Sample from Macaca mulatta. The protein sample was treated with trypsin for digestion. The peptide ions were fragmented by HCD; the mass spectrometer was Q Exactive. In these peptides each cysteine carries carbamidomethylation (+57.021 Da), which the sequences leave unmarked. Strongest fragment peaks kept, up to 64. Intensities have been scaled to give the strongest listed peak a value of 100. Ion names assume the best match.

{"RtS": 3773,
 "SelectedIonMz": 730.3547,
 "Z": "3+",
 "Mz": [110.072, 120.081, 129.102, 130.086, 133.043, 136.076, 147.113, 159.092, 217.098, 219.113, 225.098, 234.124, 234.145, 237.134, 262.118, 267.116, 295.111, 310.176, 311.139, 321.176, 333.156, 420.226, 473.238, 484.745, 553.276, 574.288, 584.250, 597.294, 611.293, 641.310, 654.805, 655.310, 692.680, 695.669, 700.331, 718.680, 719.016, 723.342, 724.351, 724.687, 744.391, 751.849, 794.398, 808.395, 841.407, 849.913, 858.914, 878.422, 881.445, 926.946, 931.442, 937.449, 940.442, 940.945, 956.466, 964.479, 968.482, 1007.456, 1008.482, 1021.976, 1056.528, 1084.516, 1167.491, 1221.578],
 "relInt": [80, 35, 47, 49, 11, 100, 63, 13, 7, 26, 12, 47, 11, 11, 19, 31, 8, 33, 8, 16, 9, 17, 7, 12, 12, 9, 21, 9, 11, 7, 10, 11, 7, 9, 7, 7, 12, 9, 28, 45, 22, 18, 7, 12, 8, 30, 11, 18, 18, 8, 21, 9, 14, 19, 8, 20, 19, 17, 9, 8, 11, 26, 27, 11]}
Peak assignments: [(147.11, "y1"), (310.18, "y2"), (473.24, "y3"), (574.29, "y4"), (744.39, "y6"), (881.45, "y7"), (968.48, "y8"), (484.75, "y8 2+"), (553.28, "y9 2+"), (964.48, "y16 2+"), (262.12, "b2"), (333.16, "b3"), (937.45, "b8"), (1084.52, "b9"), (1221.58, "b10"), (611.29, "b10 2+"), (654.81, "b11 2+"), (723.34, "b12 2+"), (751.85, "b13 2+"), (808.40, "b14 2+"), (858.91, "b15 2+"), (940.44, "b16 2+"), (1021.98, "b17 2+"), (129.10, "y1-H2O"), (130.09, "y1-NH3"), (849.91, "b15-H2O 2+"), (931.44, "b16-H2O 2+"), (234.12, "a2"), (1056.53, "a9"), (724.35, "precursor-H2O 3+"), (724.69, "precursor-NH3 3+"), (219.11, "FA internal"), (225.10, "HS internal"), (110.07, "H immonium"), (120.08, "F immonium"), (136.08, "Y immonium"), (655.31, "b11 2+ M+1"), (940.95, "b16 2+ M+1")]
Matches:
#1 NFASRPYTFHSHGITYYK	very high, 99%
Elemental formula: C103H141N27O27; Calculated mass: 2188.0490 Da; Error: -3.1 ppm; Intensity explained: 75%; Cleavages seen: 12 of 17; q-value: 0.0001; Precursor neutral mass: 2188.042 Da; Stretches of unproven order: N1-F2, S4-T8